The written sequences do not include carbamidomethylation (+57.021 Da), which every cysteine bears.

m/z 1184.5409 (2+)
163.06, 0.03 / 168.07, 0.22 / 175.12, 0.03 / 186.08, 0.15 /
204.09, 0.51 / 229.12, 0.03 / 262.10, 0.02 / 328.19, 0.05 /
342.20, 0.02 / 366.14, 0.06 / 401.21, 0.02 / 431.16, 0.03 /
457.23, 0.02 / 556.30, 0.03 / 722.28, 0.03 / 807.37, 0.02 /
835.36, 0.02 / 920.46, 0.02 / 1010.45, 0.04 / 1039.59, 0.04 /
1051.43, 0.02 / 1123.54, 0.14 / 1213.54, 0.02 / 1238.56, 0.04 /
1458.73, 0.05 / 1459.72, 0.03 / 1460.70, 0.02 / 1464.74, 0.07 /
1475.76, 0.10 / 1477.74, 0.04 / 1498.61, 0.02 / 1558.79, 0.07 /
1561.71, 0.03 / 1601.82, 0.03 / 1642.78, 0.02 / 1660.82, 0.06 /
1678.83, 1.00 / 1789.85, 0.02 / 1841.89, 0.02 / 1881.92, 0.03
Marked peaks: 175.12: y1+ +R; 807.37: y7+; 920.46: y8+ +L; 328.19: b3+ +VDL; 556.30: b5+ +ID; 168.07: ox HexNAc-2H2O; 186.08: ox HexNAc-H2O; 204.09: ox HexNAc; 366.14: ox HexHexNAc; 1475.76: Y0+; 1678.83: Y1+; 1881.92: Y2+; 229.12: internal DL; 342.20: internal DLI; 457.23: internal DLID
Candidate sequences:
#1 VDLIDLGLCNSTR, glycosylated (about 892 Da of glycan, composition uncertain) - 90%
Precursor neutral mass: 2367.067 Da

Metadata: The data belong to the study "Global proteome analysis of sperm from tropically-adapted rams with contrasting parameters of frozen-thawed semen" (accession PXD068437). Taxon: Ovis aries. The protease used was trypsin. Spectra from Q Exactive Plus.